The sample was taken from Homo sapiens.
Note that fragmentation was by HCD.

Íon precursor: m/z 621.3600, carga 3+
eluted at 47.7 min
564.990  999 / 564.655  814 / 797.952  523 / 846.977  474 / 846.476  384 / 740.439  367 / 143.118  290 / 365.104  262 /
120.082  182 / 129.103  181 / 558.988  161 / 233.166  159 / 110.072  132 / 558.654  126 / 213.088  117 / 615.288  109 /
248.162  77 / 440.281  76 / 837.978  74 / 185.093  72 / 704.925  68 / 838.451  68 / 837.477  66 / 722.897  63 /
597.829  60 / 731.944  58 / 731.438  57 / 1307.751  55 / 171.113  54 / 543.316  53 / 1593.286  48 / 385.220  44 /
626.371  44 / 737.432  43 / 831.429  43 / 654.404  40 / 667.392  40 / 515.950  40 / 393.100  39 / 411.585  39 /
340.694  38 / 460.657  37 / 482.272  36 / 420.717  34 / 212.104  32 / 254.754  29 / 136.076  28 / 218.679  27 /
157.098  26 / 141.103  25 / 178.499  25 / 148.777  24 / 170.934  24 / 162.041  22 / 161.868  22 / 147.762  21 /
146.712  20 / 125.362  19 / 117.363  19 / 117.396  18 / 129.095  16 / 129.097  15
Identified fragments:
- y2 +TK, 248.162
- y3 +H, 385.220
- y5 +QI, 626.371
- y11^2, 654.404
- y12^2 +T, 704.925
- y13^2 +A, 740.439
- y14^2 +D, 797.952
- y15^2 +P, 846.476
- y15^3, 564.655
- b2 +GI, 171.113
- y1-H2O, 129.103
- y13-H2O^2, 731.438
- y15-H2O^2, 837.477
- y15-NH3^2, 837.978
- a2, 143.118
- immonium H, 110.072
- y15^3+i, 564.990
- y13-H2O^2+i, 731.944
- y15^2+i, 846.977
Proposed peptide: GIPDATGRLEILQIHTK 0.90
Elemental formula: C82H140N24O25
Precursor error: +8.6 ppm
Explained intensity: 66%
Measured neutral mass: 1861.058 Da
Order taken from the database: G1-I2, G7-L12, Q13-I14, T16-K17